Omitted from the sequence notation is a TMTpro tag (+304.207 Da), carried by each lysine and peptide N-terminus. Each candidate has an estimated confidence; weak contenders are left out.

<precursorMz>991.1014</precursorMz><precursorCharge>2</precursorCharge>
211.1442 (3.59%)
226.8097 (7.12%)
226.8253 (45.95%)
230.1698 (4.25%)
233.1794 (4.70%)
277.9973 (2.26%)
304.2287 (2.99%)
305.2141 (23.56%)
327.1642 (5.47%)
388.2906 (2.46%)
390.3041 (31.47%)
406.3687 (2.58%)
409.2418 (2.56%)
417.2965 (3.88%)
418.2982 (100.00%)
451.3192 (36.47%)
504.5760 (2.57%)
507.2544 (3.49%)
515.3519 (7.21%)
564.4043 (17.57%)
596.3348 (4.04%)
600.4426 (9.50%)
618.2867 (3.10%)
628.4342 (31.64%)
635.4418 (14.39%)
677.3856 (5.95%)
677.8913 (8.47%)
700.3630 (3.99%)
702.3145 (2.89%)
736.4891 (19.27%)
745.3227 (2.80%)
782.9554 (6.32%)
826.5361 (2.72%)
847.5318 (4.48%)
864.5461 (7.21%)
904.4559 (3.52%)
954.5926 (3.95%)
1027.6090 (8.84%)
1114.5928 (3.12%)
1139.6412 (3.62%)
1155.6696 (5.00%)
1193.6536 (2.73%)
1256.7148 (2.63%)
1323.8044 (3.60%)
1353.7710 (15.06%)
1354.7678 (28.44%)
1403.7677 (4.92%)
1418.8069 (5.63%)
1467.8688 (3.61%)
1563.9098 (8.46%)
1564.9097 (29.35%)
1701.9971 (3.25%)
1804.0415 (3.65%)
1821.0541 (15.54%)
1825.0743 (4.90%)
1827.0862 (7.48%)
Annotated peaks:
451.3192: y1+ +K
564.4043: y2+ +I
635.4418: y3+ +A
736.4891: y4+ +T
864.5461: y5+ +Q
1027.6090: y6+ +Y
1155.6696: y7+ +Q
1256.7148: y8+ +T
1353.7710: y9+ +P
677.3856: y9++
1563.9098: y11+ +PL
418.2982: b1+ +L
515.3519: b2+ +P
628.4342: b3+ +L
826.5361: b5+ +PT
954.5926: b6+ +Q
390.3041: a1+
600.4426: a3+
211.1442: int. PL
327.1642: int. PTQ
409.2418: int. PLPT
618.2867: int. PTQYQ
700.3630: int. PLPTQY
305.2141: cleaved tag
677.8913: y9++ 13C
Interpretation: LPLPTQYQTAIK
Confidence in the match: 0.99
Lower-ranked matches: none close
Monoisotopic mass: 1980.1905 Da; Mass error: -1.1 ppm; Bond coverage: 11 of 11; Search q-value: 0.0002; Residues whose order the peaks leave open: none

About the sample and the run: Proteins were cut into peptides with trypsin. Mass spectrometer used: Orbitrap Fusion Lumos.